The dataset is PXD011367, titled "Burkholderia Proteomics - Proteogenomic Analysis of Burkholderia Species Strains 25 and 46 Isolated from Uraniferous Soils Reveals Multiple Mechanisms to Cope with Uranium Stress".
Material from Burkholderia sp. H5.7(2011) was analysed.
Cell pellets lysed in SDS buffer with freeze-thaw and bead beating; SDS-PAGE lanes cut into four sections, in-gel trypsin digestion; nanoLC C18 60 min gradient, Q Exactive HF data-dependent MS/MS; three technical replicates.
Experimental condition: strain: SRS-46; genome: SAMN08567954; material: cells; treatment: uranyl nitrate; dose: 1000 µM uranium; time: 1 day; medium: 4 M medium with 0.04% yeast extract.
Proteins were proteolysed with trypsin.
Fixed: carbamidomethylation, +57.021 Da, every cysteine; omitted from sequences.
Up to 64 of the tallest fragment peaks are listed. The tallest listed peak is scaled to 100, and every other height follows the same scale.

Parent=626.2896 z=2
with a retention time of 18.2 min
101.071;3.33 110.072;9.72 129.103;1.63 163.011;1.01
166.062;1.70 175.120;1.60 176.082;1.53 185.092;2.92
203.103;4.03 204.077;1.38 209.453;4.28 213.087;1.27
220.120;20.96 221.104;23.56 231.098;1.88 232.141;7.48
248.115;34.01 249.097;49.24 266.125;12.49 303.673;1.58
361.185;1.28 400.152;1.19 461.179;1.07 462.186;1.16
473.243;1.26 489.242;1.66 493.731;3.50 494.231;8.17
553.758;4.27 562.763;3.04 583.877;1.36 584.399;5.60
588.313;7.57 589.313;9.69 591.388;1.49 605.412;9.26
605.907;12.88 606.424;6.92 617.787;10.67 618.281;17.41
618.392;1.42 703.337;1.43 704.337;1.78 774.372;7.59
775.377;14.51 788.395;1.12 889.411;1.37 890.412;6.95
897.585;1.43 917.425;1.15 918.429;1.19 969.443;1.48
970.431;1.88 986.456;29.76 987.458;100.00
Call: QHPDADVQEGR [secure]
Elemental formula: C50H78N18O20
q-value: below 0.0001
Stretches of unproven order: Q1-H2
What each peak is: 175.120 is y1, 232.141 is y2, 361.185 is y3, 489.242 is y4, 588.313 is y5, 703.337 is y6, 774.372 is y7, 889.411 is y8, 986.456 is y9, 493.731 is y9²⁺, 266.125 is b2, 248.115 is b2-H2O, 249.097 is b2-NH3, 461.179 is b4-NH3, 101.071 is a1, 110.072 is immonium H